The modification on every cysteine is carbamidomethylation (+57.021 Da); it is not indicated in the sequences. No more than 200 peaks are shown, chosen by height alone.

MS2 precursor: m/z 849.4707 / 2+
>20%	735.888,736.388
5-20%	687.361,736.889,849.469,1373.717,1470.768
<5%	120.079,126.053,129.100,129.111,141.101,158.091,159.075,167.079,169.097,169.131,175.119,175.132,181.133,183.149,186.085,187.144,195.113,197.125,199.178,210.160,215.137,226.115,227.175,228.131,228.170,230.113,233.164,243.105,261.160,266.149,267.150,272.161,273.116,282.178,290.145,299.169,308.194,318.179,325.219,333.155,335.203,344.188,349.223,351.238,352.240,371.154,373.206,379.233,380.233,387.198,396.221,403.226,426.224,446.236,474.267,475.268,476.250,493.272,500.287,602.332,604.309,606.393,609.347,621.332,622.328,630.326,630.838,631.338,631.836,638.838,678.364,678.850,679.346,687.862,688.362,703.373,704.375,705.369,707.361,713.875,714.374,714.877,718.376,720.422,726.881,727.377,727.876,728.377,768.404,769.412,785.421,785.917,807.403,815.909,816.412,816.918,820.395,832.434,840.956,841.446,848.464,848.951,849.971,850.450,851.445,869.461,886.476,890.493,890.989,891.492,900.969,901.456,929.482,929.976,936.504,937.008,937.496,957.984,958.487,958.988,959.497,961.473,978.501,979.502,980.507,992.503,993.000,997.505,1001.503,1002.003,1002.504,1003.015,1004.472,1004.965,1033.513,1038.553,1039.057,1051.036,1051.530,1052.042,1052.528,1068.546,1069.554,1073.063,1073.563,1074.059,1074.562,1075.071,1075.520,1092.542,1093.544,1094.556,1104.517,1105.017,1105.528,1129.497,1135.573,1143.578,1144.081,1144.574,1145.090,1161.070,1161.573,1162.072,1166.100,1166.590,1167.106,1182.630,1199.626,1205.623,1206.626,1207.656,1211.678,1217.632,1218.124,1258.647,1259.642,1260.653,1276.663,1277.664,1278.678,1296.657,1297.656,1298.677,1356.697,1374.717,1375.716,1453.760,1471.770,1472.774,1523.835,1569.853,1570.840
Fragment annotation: 175.119 (y1) | 290.145 (y2) | 403.226 (y3) | 474.267 (y4) | 703.373 (y6) | 978.501 (y8) | 1092.542 (y9) | 1205.623 (y10) | 1276.663 (y11) | 638.838 (y11^2) | 1373.717 (y12) | 687.361 (y12^2) | 1470.768 (y13) | 735.888 (y13^2) | 785.421 (y14^2) | 228.170 (b2) | 325.219 (b3) | 606.393 (b6) | 158.091 (y1-17) | 273.116 (y2-17) | 832.434 (y7-18) | 961.473 (y8-17) | 1075.520 (y9-17) | 1258.647 (y11-18) | 1259.642 (y11-17) | 630.326 (y11-17^2) | 1356.697 (y12-17) | 678.850 (y12-17^2) | 726.881 (y13-18^2) | 727.377 (y13-17^2) | 210.160 (b2-18) | 308.194 (b3-17) | 1207.656 (b11-17) | 840.956 (p-17^2) | 849.469 (p^2) | 141.101 (int PA-28) | 169.097 (int PA) | 195.113 (int PP) | 230.113 (int TQ) | 266.149 (int PPA) | 299.169 (int AIN) | 379.233 (int PPAI) | 396.221 (int PAIN) | 621.332 (int PPAINQ) | 120.079 (imm. F) | 267.150 (int PPA M+1) | 380.233 (int PPAI M+1) | 475.268 (y4 M+1) | 679.346 (y12-17^2 M+1) | 687.862 (y12^2 M+1) | 688.362 (y12^2 M+2) | 704.375 (y6 M+1) | 727.876 (y13-17^2 M+1) | 728.377 (y13-17^2 M+2) | 736.388 (y13^2 M+1) | 736.889 (y13^2 M+2) | 785.917 (y14^2 M+1) | 849.971 (p^2 M+1) | 979.502 (y8 M+1) | 980.507 (y8 M+2) | 1093.544 (y9 M+1) | 1094.556 (y9 M+2) | 1206.626 (y10 M+1) | 1260.653 (y11-17 M+1) | 1277.664 (y11 M+1) | 1278.678 (y11 M+2) | 1374.717 (y12 M+1) | 1375.716 (y12 M+2) | 1471.770 (y13 M+1) | 1472.774 (y13 M+2)
Peptide call: KVPPAINQFTQALDR
Assignment confidence: 0.99
Mods: none
Elemental formula: C76H124N22O22
Mass error: +0.5 ppm
Bonds covered: 12 of 14
Protein: Large ribosomal subunit protein eL8 (RPL7A, P62424)
Neutral mass: 1696.927 Da
Residues the ladder does not order: Q8-F9, T10-Q11

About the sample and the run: The sample was sourced from Homo sapiens. Experimental condition: run type: fraction series; strain: Hep3B; material: cells; health: hepatocellular carcinoma; method: Q Exactive, data-dependent LC-MS/MS; fraction: fraction 13. How were the ions fragmented? By HCD.